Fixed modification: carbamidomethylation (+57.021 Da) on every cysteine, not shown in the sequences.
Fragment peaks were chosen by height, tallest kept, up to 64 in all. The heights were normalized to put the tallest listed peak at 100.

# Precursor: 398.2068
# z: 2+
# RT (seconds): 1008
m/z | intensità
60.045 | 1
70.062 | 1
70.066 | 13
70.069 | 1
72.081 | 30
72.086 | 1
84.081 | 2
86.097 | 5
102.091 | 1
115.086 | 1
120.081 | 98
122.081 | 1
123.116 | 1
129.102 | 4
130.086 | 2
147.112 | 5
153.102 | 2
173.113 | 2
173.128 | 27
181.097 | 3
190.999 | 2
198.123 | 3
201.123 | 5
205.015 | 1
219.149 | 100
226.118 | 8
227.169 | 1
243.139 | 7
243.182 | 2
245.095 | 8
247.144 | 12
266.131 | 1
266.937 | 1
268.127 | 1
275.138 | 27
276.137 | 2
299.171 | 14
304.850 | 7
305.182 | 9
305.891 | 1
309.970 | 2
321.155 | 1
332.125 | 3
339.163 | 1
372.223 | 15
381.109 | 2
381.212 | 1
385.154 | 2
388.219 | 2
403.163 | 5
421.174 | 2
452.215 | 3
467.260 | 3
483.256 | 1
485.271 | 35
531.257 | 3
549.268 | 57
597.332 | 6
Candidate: FVPM[Oxidation]SAK
Probability: 95%
Close rivals: none found
Formula: C36H58N8O10S | Precursor error: -0.8 ppm | Bond coverage: 4 of 6 | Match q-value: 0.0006 | From protein: Serine protease inhibitor A3N (Serpina3n, Q91WP6) | Location: 378-384 | Protein's organism: Mus musculus
Annotated peaks: 60.045 = Imm-S; 70.066 = Imm-P; 72.081 = Imm-V; 84.081 = Imm-K-NH3; 120.081 = Imm-F; 129.102 = y1-H2O; 130.086 = y1-NH3; 147.112 = y1; 201.123 = y2-NH3; 219.149 = a2; 243.139 = y5-CH4SO 2+; 245.095 = int. PM[Oxidation]; 247.144 = b2; 266.131 = y5-H2O 2+; 275.138 = y5 2+; 305.182 = y3; 332.125 = int. PM[Oxidation]S; 388.219 = y4-CH4SO; 403.163 = int. PM[Oxidation]SA; 452.215 = y4; 485.271 = y5-CH4SO; 531.257 = y5-H2O; 549.268 = y5

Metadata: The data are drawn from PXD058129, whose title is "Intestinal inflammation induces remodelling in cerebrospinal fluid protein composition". Sample source (organism): Mus musculus. Recorded for this sample: material: cerebrospinal fluid; extract: ENRICH-iST bead enrichment. The digesting enzyme was trypsin. Instrument = Q Exactive.